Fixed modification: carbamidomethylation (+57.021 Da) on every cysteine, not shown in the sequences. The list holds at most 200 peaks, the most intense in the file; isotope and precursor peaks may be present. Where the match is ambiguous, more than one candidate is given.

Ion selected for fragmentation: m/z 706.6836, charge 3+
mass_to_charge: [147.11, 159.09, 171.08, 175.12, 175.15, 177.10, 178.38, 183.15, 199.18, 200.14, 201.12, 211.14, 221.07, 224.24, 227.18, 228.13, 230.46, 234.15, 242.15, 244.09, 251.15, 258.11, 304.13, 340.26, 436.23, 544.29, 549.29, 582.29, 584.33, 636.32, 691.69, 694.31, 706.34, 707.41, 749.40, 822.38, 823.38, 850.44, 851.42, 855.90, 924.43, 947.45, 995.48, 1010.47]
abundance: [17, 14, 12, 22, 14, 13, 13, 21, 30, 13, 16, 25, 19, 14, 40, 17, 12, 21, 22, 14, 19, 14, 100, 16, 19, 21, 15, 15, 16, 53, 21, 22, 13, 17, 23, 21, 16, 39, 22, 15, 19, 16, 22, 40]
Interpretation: VGAGPDAINEALCTLSSEVSK [99%]
Calculated mass: 2117.0310 Da
Precursor mass error: -1.0 ppm
Explained intensity: 29%
Cleavages seen: 10 of 20
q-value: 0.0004
Organism: Bos taurus
Neutral mass: 2117.029 Da
Residues whose order the peaks leave open: V1-A3, G4-E10, S17-V19
Fragment matches:
y1	147.11
a3	200.14
b3	228.13
y2	234.15
y5	549.29
y6	636.32
y7	749.40
y8	850.44
b10	924.43
b11	995.48
y9	1010.47

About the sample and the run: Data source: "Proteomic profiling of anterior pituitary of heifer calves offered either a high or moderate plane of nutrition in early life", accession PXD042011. The sample originates from Bos taurus. Conditions of this sample: material: anterior pituitary; time: 21 weeks of age. The proteins underwent trypsin digestion. MS instrument: Q Exactive HF | fragmentation: HCD.